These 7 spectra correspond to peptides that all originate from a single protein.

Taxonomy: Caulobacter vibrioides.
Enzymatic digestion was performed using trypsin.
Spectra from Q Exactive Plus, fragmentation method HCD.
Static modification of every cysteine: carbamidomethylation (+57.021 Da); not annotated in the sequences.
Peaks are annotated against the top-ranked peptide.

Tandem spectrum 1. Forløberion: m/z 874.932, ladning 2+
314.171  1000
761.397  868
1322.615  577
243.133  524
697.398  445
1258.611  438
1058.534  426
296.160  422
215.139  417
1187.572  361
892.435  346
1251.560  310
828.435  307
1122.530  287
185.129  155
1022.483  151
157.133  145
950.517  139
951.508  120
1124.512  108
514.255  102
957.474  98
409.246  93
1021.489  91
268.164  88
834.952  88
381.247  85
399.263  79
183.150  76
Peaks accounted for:
ion	m/z
y7	761.397
y8	892.435
y9	1021.489
y10	1122.530
y11	1251.560
y12	1322.615
b2	243.133
b3	314.171
y7-64	697.398
y8-64	828.435
y10-64	1058.534
y11-64	1187.572
y12-64	1258.611
b3-18	296.160
b4-18	409.246
b11-18	1124.512
a2	215.139
internal IA-28	157.133
internal IA	185.129
internal PGL	268.164
First choice: EIAIAETEMPGLM[+15.9949]ATR
Chance of being right: 98%

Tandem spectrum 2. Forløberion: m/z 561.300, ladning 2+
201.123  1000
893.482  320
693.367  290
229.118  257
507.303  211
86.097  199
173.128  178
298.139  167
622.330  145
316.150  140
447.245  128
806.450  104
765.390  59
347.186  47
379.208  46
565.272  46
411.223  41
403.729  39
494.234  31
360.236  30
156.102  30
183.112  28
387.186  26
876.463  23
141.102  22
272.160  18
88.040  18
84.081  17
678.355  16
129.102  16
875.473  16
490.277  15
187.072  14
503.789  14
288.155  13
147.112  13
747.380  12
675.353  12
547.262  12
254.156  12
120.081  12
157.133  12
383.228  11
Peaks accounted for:
ion	m/z
y1	147.112
y3	360.236
y4	507.303
y5	622.330
y6	693.367
y6^2	347.186
y7	806.450
y7^2	403.729
y8	893.482
y8^2	447.245
y9^2	503.789
b2	229.118
b3	316.150
y1-18	129.102
y4-17	490.277
y6-18	675.353
y8-18	875.473
y8-17	876.463
b3-18	298.139
b4-18	411.223
a1	88.040
a2	201.123
a3	288.155
internal AD	187.072
internal SLA	272.160
internal SLAD	387.186
imm. K-17	84.081
imm. L/I	86.097
imm. F	120.081
First choice: DISLADFGRK
Chance of being right: 99%

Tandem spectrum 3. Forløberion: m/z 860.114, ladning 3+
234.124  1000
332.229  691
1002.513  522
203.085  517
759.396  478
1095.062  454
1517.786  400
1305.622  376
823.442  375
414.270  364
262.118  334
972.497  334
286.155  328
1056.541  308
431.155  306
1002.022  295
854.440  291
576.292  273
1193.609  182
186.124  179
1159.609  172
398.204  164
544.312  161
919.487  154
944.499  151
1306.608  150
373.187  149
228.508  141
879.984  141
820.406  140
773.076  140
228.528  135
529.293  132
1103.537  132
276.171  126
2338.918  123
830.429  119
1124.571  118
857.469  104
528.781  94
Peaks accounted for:
ion	m/z
y3	332.229
y5	544.312
y8	919.487
y9	1056.541
y9^2	528.781
y10	1193.609
y13	1517.786
y13^2	759.396
y14^2	823.442
y15^2	879.984
y16^2	944.499
y17^2	1002.022
y18^2	1095.062
y19^3	773.076
b2	262.118
b4	576.292
b13^2	830.429
b3-17	373.187
a2	234.124
parent-17^3	854.440
internal GK	186.124
internal FK	276.171
internal PDGK	398.204
internal WDE	431.155
First choice: NFKWDEIKPQVHHVEFPDGKK
Chance of being right: 99%

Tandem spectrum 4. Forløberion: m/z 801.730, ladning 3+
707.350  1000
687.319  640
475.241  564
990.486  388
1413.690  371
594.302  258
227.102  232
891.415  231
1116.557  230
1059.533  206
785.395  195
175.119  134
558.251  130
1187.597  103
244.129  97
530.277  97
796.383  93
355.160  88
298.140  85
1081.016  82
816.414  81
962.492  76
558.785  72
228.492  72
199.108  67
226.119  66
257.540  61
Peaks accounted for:
ion	m/z
y1	175.119
y3	475.241
y5	687.319
y7	962.492
y8	1059.533
y8^2	530.277
y9	1116.557
y9^2	558.785
y10	1187.597
y10^2	594.302
y12	1413.690
y12^2	707.350
y14^2	785.395
b2	244.129
b5	558.251
b8	891.415
b9	990.486
b2-18	226.119
b2-17	227.102
b3-17	355.160
internal PEA	298.140
First choice: KDQADYIGVPEAGPFKPDHYR
Chance of being right: 99%

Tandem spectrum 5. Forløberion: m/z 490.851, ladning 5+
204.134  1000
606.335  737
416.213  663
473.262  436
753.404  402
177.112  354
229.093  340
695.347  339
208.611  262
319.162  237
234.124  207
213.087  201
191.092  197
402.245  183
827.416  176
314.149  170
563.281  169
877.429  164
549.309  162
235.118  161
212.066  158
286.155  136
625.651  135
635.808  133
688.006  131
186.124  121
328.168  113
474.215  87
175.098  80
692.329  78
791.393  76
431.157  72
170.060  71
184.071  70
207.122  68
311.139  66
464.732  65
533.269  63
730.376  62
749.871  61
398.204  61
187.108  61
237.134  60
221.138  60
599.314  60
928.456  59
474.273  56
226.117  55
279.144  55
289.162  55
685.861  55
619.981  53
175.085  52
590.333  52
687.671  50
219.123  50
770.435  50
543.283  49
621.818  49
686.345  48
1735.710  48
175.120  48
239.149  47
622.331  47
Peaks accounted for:
ion	m/z
y2	204.134
y3	319.162
y4	416.213
y4^2	208.611
y5	563.281
y6	692.329
y7	791.393
y8	928.456
y8^2	464.732
y12^2	695.347
y16^3	625.651
y17^3	687.671
y18^3	730.376
y2-18	186.124
y2-17	187.108
y4-18	398.204
y12-18^2	686.345
a2	234.124
internal WDE	431.157
internal VHHV	473.262
First choice: NFKWDEIKPQVHHVEFPDGK
Chance of being right: 99%

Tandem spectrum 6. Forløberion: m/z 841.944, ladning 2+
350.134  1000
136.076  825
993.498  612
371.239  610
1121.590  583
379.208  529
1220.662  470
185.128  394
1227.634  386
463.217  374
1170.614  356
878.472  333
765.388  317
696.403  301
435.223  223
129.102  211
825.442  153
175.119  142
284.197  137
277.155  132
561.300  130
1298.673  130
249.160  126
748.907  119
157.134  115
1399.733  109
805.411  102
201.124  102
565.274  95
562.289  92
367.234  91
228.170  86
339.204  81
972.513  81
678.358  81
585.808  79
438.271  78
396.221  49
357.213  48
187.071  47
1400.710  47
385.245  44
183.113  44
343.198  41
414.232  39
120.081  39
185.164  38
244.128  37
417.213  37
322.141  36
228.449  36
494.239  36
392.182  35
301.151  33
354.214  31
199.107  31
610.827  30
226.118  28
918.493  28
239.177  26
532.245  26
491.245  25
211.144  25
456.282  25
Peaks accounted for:
ion	m/z
y1	175.119
y3	379.208
y4	494.239
y5	565.274
y6	678.358
y7	765.388
y8	878.472
y9	993.498
y10	1121.590
y10^2	561.300
y11	1220.662
y11^2	610.827
y13^2	748.907
b2	187.071
b3	350.134
b4	463.217
b5	562.289
b7	805.411
b8	918.493
a3	322.141
a4	435.223
internal IS-18	183.113
internal IS	201.124
internal VK	228.170
internal KD	244.128
internal YI-28	249.160
internal YI	277.155
internal VKD	343.198
internal KDI	357.213
internal DYI	392.182
imm. F	120.081
imm. Y	136.076
First choice: ADYIVKDISLADFGR
Chance of being right: 99%
Probably mixed in: ALVTAGPTFEPIDPVR/2 at m/z 841.96, with b2 185.128, b3 284.197, y3 371.239, b4 385.245, b5 456.282, y6 696.403, y7 825.442, y8 972.513, y10 1170.614, y11 1227.634, y12 1298.673

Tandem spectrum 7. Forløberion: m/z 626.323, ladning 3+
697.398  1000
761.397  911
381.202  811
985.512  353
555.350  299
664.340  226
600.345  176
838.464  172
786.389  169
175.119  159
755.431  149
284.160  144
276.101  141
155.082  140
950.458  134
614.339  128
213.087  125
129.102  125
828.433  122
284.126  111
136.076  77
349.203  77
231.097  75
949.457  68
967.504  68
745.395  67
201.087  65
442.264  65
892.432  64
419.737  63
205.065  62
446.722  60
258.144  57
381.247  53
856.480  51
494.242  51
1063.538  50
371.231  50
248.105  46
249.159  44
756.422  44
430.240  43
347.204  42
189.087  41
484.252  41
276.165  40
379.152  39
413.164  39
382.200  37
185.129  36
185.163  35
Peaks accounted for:
ion	m/z
y1	175.119
y2	276.165
y3	347.204
y4	494.242
y6	664.340
y7	761.397
y7^2	381.202
y8	892.432
y8^2	446.722
b2	258.144
b3	371.231
b4	442.264
b5	555.350
b7	755.431
b8	856.480
b9	985.512
y4-64	430.240
y6-64	600.345
y7-64	697.398
y7-64^2	349.203
y8-64	828.433
b8-18	838.464
b8-18^2	419.737
b9-18	967.504
b9-18^2	484.252
internal PG	155.082
internal IA	185.129
internal AE	201.087
internal ET-18	213.087
internal ET	231.097
First choice: KEIAIAETEMPGLM[+15.9949]ATR
Chance of being right: 99%

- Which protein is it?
  Adenosylhomocysteinase (ahcY, Q9ABH0).

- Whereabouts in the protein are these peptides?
  ADYIVKDISLADFGR (2-16), DISLADFGRK (8-17), KEIAIAETEMPGLMATR (17-33), EIAIAETEMPGLMATR (18-33), NFKWDEIKPQVHHVEFPDGK (346-365), NFKWDEIKPQVHHVEFPDGKK (346-366), KDQADYIGVPEAGPFKPDHYR (442-462).

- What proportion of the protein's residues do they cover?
  Coverage by residue: 74 of 463 (16%).